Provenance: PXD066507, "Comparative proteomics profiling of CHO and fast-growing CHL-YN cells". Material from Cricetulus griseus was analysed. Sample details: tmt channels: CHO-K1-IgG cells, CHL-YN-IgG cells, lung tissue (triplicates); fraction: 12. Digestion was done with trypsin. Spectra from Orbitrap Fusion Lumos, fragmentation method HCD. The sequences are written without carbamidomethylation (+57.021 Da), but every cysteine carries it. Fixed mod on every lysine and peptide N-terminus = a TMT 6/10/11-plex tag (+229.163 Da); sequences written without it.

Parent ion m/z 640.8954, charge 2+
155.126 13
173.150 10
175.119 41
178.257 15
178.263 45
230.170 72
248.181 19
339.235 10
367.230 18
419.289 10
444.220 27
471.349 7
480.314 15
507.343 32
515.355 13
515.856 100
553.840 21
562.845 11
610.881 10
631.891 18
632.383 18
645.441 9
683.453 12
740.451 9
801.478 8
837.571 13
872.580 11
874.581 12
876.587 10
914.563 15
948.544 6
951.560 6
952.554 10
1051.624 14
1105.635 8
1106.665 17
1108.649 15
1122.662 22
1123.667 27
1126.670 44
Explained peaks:
  175.119 y1 +R
  444.220 y4 +PGD
  801.478 y5 +K
  914.563 y6 +L
  367.230 b1 +H
  480.314 b2 +L
  837.571 b3 +K
  1106.665 b6 +PGD
  553.840 b6 2+
  339.235 a1
  631.891 precursor-H2O 2+
  632.383 precursor-NH3 2+
  230.170 tag ion
Candidate sequences:
1. HLKPGDR: 0.90
Modified residues: only the fixed ones | Monoisotopic mass: 1279.7766 Da | Matched intensity: 37% | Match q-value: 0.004 | Neutral mass: 1279.776 Da | Residues the ladder does not order: P4-D6